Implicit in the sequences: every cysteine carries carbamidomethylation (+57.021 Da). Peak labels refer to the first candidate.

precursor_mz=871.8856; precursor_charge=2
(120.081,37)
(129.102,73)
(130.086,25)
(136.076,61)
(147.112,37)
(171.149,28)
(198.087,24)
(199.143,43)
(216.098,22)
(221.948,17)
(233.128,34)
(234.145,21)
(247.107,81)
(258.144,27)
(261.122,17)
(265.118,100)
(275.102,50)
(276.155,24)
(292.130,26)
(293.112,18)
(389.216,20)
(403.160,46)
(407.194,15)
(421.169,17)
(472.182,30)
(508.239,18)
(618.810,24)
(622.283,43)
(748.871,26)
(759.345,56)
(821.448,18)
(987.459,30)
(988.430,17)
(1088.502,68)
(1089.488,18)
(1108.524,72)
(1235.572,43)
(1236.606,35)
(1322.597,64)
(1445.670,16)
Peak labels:
y1	147.112
y2	276.155
y3	407.194
y4	508.239
y5	622.283
y6	759.345
y8	987.459
y9	1088.502
y10	1235.572
y11	1322.597
b2	293.112
b3	421.169
y1-H2O	129.102
y1-NH3	130.086
y2-H2O	258.144
b2-H2O	275.102
b3-H2O	403.160
a2	265.118
int QS-H2O	198.087
int QS	216.098
int YQ	292.130
F immonium	120.081
Y immonium	136.076
Proposed sequence: EYQSFTDLHNTMEK - 0.99
Molecular formula: C75H111N19O27S; Calculated monoisotopic mass: 1741.7618 Da; Precursor error: -2.9 ppm; Matched intensity: 64%; Backbone bonds with an ion: 11 of 13; Taxon: Mus musculus; Neutral mass: 1741.757 Da

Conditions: Organism: Mus musculus. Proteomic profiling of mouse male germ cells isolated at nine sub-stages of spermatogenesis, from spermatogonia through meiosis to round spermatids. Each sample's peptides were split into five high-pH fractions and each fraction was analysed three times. Experimental condition: material: male germ cells; time: round spermatids; fraction: fraction 1. Proteolysis was carried out with trypsin. The instrument was Q Exactive HF, and the fragmentation method was HCD.